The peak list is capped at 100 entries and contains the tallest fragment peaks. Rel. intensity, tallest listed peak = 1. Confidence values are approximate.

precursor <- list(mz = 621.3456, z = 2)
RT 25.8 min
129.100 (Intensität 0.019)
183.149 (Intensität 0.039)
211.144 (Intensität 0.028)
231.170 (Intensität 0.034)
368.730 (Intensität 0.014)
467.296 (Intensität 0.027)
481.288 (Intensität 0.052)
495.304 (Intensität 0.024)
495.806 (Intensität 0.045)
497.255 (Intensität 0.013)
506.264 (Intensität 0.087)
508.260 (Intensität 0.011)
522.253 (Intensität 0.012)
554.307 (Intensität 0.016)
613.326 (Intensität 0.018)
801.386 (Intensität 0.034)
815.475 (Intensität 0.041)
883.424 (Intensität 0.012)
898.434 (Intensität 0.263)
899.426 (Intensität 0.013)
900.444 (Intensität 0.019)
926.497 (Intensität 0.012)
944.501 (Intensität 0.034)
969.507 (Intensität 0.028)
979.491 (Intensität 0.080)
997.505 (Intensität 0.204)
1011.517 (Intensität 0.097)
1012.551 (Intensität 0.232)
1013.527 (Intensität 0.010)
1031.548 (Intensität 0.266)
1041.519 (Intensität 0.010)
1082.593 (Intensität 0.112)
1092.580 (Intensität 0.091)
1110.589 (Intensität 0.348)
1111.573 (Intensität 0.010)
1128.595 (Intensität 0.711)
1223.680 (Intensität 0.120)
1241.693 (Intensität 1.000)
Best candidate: LPSENREGKVL
Match confidence: near certain
Next best: none
Calculated monoisotopic mass: 1240.6776 Da
Matched intensity: 46%
Bond coverage: 6 of 10
Source protein: Centromere protein L (CENPL, Q8N0S6)
Protein's organism: Homo sapiens
Neutral mass: 1240.677 Da
Order taken from the database: S3-E4, N5-G8
Fragment assignments: 183.149 a2 | 211.144 b2 | 231.170 y2 | 497.255 b9-18^2+ | 506.264 b9^2+ | 815.475 y7 | 883.424 b8 | 926.497 y8-18 | 1011.517 b9 | 1013.527 y9-18 | 1031.548 y9 | 1082.593 a10 | 1092.580 b10-18 | 1110.589 b10 | 1111.573 y10-17 | 1128.595 y10

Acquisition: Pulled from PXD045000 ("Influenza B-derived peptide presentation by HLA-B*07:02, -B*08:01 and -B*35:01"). Species sampled: Homo sapiens. Sample details: strain: C1R.B*07:02; material: B-lymphoblastoid cells; genotype: transfected with HLA-B*07:02; treatment: uninfected; extract: HLA class I peptides immunopurified with W6/32 antibody; fraction: pool 1. No protease digestion was performed before the peptides were measured. For these measurements the instrument was Q Exactive.